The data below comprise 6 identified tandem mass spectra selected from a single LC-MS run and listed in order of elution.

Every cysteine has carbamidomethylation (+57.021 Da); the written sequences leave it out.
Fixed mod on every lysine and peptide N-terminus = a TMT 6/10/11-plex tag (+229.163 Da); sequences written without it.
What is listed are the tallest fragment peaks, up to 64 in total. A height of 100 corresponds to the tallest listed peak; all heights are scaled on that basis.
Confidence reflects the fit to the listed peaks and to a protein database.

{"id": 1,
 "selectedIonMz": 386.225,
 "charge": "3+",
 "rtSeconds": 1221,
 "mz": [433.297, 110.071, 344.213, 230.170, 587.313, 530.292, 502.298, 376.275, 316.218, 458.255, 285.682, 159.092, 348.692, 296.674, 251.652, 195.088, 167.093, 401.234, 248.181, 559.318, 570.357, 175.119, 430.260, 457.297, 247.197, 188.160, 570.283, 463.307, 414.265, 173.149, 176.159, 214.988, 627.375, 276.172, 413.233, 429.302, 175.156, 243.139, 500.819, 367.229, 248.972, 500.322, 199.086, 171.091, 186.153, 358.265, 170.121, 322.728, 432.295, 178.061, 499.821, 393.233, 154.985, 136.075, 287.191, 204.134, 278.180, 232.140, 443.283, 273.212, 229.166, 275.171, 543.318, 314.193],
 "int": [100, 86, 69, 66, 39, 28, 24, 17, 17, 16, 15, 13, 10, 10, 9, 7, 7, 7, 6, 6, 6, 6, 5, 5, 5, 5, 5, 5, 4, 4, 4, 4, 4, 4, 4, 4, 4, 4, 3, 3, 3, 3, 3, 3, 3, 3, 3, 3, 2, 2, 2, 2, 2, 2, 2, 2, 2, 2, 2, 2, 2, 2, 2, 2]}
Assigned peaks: 110.071 -> imm(H), 159.092 -> imm(W), 167.093 -> internal GH-CO, 195.088 -> internal GH, 230.170 -> cleaved tag, 285.682 -> y3 2+, 287.191 -> b1, 314.193 -> y4 2+, 316.218 -> a2, 344.213 -> b2, 358.265 -> y1-H2O, 376.275 -> y1, 433.297 -> y2, 502.298 -> a3, 530.292 -> b3, 559.318 -> a4, 570.357 -> y3, 587.313 -> b4, 627.375 -> y4
Proposed sequence: GGWGHGK
Confidence: very strong, 99%

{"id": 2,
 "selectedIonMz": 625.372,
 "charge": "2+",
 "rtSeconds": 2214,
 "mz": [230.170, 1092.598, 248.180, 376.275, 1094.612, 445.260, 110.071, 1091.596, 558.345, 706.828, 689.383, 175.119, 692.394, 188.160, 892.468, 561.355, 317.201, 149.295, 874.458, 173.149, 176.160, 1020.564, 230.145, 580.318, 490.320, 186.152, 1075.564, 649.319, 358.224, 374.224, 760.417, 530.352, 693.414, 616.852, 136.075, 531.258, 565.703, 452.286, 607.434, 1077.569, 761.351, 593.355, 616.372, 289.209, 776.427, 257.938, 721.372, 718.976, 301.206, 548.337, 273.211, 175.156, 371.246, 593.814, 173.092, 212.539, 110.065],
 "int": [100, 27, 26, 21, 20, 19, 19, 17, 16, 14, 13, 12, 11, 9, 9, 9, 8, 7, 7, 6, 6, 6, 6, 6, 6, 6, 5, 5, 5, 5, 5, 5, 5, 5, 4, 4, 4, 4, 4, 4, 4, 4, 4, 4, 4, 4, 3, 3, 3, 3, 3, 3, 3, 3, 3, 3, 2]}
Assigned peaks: 230.170 -> cleaved tag, 289.209 -> a1, 317.201 -> b1, 374.224 -> b2, 376.275 -> y1, 445.260 -> b3, 490.320 -> y2, 530.352 -> a4, 558.345 -> b4, 561.355 -> y3, 616.372 -> parent-H2O 2+, 616.852 -> parent-NH3 2+, 689.383 -> b5, 692.394 -> y4, 760.417 -> b6, 874.458 -> b7
Proposed sequence: SGALMANK
Confidence: very strong, 99%

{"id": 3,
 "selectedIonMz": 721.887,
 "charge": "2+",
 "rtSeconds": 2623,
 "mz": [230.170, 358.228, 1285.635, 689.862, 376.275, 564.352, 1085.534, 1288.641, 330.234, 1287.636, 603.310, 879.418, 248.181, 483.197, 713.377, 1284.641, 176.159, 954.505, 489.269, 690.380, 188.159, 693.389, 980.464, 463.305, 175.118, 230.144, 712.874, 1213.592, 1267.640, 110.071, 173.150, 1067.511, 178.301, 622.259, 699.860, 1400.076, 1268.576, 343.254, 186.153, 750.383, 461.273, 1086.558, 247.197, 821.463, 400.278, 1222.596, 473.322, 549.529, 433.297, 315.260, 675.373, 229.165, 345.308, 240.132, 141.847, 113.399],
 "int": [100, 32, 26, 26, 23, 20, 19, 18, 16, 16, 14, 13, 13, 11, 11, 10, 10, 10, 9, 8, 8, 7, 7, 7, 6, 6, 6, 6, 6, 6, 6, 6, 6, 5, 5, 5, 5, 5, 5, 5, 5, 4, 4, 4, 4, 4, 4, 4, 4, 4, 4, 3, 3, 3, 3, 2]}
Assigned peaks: 230.170 -> cleaved tag, 330.234 -> a1, 358.228 -> b1, 376.275 -> y1, 461.273 -> a2, 463.305 -> y2, 489.269 -> b2, 564.352 -> y3, 603.310 -> b3, 693.389 -> y4, 712.874 -> parent-H2O 2+, 713.377 -> parent-NH3 2+, 750.383 -> b4, 879.418 -> b5, 954.505 -> y6, 980.464 -> b6, 1067.511 -> b7, 1085.534 -> y7
Proposed sequence: QMNFETSK
Confidence: very strong, 99%

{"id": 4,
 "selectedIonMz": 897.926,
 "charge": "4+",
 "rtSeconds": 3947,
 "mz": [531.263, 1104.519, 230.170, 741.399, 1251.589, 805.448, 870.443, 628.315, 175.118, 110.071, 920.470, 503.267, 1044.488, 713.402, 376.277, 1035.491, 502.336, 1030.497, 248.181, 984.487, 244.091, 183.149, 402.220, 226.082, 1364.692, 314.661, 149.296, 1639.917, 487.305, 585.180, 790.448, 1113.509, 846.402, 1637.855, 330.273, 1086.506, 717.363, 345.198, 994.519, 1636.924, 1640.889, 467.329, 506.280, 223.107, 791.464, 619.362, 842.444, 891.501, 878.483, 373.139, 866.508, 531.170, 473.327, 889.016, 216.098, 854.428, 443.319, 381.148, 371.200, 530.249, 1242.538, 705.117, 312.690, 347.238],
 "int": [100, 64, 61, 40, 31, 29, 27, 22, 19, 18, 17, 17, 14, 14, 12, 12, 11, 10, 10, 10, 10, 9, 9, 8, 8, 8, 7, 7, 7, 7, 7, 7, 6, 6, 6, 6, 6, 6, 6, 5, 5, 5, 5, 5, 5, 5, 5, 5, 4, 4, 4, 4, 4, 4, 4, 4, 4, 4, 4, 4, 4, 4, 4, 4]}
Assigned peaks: 110.071 -> imm(H), 175.118 -> y1, 216.098 -> internal EN-CO, 226.082 -> internal EN-H2O, 230.170 -> cleaved tag, 244.091 -> internal EN, 345.198 -> b1, 373.139 -> internal ENE, 402.220 -> b2, 487.305 -> internal EK, 502.336 -> y4, 503.267 -> a3, 531.263 -> b3, 628.315 -> b4, 713.402 -> a5, 717.363 -> internal DDEK, 741.399 -> b5, 805.448 -> y7, 842.444 -> a6, 870.443 -> b6, 920.470 -> y8, 984.487 -> b7, 994.519 -> y15 2+, 1035.491 -> y9, 1044.488 -> b14 2+, 1086.506 -> y10-H2O, 1104.519 -> y10, 1251.589 -> y11
Proposed sequence: DGEPIENEEEDDEKHIFS(-h2o)DDSSELTIR
Confidence: strong, 85%
Alternatives: DGEPIENEEEDDEKHIFSD(-h2o)DSSELTIR [very weak, 5%]
Too few site-determining ions to place the modification firmly.

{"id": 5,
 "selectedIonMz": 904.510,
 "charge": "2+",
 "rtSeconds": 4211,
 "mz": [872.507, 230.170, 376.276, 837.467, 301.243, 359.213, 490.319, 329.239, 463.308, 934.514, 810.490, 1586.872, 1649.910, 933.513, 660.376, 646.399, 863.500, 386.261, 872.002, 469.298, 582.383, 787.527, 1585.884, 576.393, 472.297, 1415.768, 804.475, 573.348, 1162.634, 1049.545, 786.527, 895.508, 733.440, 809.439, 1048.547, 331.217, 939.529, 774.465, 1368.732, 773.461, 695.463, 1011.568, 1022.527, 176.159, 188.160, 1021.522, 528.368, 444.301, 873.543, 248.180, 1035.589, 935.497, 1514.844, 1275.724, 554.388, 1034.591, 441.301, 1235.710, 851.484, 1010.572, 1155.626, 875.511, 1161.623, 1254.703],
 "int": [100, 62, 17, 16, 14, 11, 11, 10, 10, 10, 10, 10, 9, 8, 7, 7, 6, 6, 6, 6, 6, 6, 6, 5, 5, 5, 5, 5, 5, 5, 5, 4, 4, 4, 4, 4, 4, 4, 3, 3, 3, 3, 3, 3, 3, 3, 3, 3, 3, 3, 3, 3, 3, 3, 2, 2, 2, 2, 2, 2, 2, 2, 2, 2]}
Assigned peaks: 230.170 -> cleaved tag, 301.243 -> a1, 329.239 -> b1, 376.276 -> y1, 386.261 -> b2, 469.298 -> b3-CH4SO, 490.319 -> y2, 582.383 -> b4-CH4SO, 695.463 -> b5-CH4SO, 733.440 -> y5, 804.475 -> y6, 810.490 -> b6-CH4SO, 872.002 -> parent-CH4SO 2+, 872.507 -> parent-CH4SO 2+ isotope, 933.513 -> y7, 934.514 -> y7 isotope, 939.529 -> b7-CH4SO, 1010.572 -> b8-CH4SO, 1011.568 -> b8-CH4SO isotope, 1048.547 -> y8, 1049.545 -> y8 isotope
Proposed sequence: VGM(ox)LLDEASGVNK via the M+1 peak
Confidence: very strong, 99%

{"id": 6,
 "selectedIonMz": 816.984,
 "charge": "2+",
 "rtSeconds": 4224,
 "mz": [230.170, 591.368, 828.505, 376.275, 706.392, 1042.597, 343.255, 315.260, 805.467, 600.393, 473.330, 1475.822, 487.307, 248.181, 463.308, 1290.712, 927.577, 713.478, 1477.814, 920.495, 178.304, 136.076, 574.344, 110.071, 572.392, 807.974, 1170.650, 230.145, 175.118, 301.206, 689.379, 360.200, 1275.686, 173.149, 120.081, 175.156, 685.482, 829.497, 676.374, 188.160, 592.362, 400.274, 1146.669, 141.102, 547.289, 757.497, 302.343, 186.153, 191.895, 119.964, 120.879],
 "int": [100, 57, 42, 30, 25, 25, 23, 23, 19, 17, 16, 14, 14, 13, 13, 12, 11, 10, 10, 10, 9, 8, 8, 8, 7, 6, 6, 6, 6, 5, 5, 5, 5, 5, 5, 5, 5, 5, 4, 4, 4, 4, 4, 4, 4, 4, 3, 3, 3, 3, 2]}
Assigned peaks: 230.170 -> cleaved tag, 315.260 -> a1, 343.255 -> b1, 376.275 -> y1, 400.274 -> b2, 463.308 -> y2, 487.307 -> b3, 574.344 -> y3-NH3, 591.368 -> y3, 600.393 -> b4, 685.482 -> a5, 689.379 -> y4-NH3, 706.392 -> y4, 713.478 -> b5, 805.467 -> y5, 807.974 -> parent-H2O 2+, 828.505 -> b6, 920.495 -> y6, 927.577 -> b7, 1042.597 -> b8, 1146.669 -> y8, 1170.650 -> b9, 1290.712 -> y10
Proposed sequence: IGSLIDVN(deam)QSK
Confidence: very strong, 99%

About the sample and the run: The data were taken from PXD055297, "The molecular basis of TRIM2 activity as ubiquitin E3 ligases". The study covers Homo sapiens and Mus musculus. Conditions of this sample: method: TMT isobaric labelling, high pH reversed-phase fractionation, nanoLC-MS/MS DDA; fraction: fraction 3. For digestion, trypsin was used. Fragmentation technique: HCD.